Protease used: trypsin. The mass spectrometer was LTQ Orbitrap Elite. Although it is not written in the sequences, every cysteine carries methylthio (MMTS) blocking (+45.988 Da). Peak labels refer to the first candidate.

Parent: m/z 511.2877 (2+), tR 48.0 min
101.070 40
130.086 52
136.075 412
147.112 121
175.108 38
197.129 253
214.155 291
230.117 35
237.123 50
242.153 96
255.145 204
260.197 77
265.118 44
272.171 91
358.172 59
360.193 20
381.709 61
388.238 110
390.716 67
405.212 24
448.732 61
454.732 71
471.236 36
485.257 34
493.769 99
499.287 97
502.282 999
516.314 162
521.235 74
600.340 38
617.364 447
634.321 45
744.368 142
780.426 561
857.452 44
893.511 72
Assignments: y1 at 147.112 | y2 at 260.197 | y4 at 516.314 | y5 at 617.364 | y6 at 780.426 | y6^2+ at 390.716 | y7 at 893.511 | b2 at 242.153 | b3 at 405.212 | b5 at 634.321 | y1-NH3 at 130.086 | y4-NH3 at 499.287 | y5-NH3 at 600.340 | y6-H2O^2+ at 381.709 | b6-H2O at 744.368 | b7-H2O at 857.452 | a1 at 101.070 | a2 at 214.155 | p-H2O^2+ at 502.282 | int YT-CO at 237.123 | int YT at 265.118 | int TQQ at 358.172 | int YTQQ at 521.235 | imm(Y) at 136.075
Interpretation: QLYTQQIK
Probability correct: 99%
Close rivals: -
Modified residues: none
Theoretical neutral mass: 1020.5604 Da
Precursor error: +0.4 ppm
Explained intensity: 80%
Measured neutral mass: 1020.561 Da